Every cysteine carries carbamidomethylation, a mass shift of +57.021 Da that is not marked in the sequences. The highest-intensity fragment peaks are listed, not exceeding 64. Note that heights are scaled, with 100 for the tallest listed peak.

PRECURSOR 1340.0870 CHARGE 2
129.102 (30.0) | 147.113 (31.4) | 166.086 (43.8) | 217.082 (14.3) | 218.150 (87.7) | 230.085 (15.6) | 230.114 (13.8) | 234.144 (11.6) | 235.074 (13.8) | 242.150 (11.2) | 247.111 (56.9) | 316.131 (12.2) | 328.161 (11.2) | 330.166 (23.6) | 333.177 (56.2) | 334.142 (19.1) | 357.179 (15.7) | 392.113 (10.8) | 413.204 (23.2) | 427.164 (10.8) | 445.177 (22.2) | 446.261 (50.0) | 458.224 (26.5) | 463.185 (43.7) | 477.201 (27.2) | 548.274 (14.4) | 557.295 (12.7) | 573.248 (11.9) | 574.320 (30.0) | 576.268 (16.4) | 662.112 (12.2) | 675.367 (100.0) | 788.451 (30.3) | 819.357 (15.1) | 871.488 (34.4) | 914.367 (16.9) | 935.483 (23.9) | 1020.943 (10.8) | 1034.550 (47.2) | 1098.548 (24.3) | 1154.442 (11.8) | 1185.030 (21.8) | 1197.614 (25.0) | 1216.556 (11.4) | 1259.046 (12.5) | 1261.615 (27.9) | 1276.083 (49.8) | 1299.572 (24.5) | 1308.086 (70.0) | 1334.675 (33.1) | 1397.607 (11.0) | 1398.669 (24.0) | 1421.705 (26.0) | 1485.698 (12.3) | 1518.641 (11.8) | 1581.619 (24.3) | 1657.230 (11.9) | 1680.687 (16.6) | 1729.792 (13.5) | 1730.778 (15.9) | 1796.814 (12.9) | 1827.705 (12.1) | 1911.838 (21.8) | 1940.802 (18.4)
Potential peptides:
1. VM[+15.9949]SELQDMDESHYYM[+15.9949]ITQLDAK: almost certain
Elemental formula: C113H175N27O42S3
Calculated monoisotopic mass: 2678.1550 Da
Mass error: +1.7 ppm
Bond coverage: 17 of 21
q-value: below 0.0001
Assignments:
129.102 (30.0) = y1-H2O | 147.113 (31.4) = y1 | 166.086 (43.8) = n/a | 217.082 (14.3) = internal-SE | 218.150 (87.7) = y2 | 230.085 (15.6) = n/a | 230.114 (13.8) = internal-TQ | 234.144 (11.6) = n/a | 235.074 (13.8) = internal-M[+15.9949]S | 242.150 (11.2) = internal-LQ | 247.111 (56.9) = b2 | 316.131 (12.2) = b3-H2O | 328.161 (11.2) = n/a | 330.166 (23.6) = internal-SEL | 333.177 (56.2) = y3 | 334.142 (19.1) = b3 | 357.179 (15.7) = internal-LQD | 392.113 (10.8) = n/a | 413.204 (23.2) = n/a | 427.164 (10.8) = n/a | 445.177 (22.2) = b4-H2O | 446.261 (50.0) = y4 | 458.224 (26.5) = internal-SELQ | 463.185 (43.7) = b4 | 477.201 (27.2) = internal-M[+15.9949]SEL | 548.274 (14.4) = a5 | 557.295 (12.7) = y5-NH3 | 573.248 (11.9) = n/a | 574.320 (30.0) = y5 | 576.268 (16.4) = b5 | 662.112 (12.2) = n/a | 675.367 (100.0) = y6 | 788.451 (30.3) = y7 | 819.357 (15.1) = b7 | 871.488 (34.4) = y8-CH4SO | 914.367 (16.9) = n/a | 935.483 (23.9) = y8 | 1020.943 (10.8) = n/a | 1034.550 (47.2) = y9-CH4SO | 1098.548 (24.3) = y9 | 1154.442 (11.8) = n/a | 1185.030 (21.8) = n/a | 1197.614 (25.0) = y10-CH4SO | 1216.556 (11.4) = n/a | 1259.046 (12.5) = n/a | 1261.615 (27.9) = y10 | 1276.083 (49.8) = n/a | 1299.572 (24.5) = n/a | 1308.086 (70.0) = prec-CH4SO(2+) | 1334.675 (33.1) = y11-CH4SO | 1397.607 (11.0) = n/a | 1398.669 (24.0) = y11 | 1421.705 (26.0) = y12-CH4SO | 1485.698 (12.3) = y12 | 1518.641 (11.8) = n/a | 1581.619 (24.3) = b13 | 1657.230 (11.9) = n/a | 1680.687 (16.6) = b14-CH4SO | 1729.792 (13.5) = n/a | 1730.778 (15.9) = n/a | 1796.814 (12.9) = y15-CH4SO | 1827.705 (12.1) = n/a | 1911.838 (21.8) = y16-CH4SO | 1940.802 (18.4) = b16-CH4SO

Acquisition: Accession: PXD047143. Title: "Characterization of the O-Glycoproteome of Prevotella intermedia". Species: Prevotella intermedia ATCC 25611 = DSM 20706. Conditions of this sample: strain: ATCC 25611. Peptides were produced with trypsin as the protease. Measurements were performed with Orbitrap Fusion Lumos as the instrument.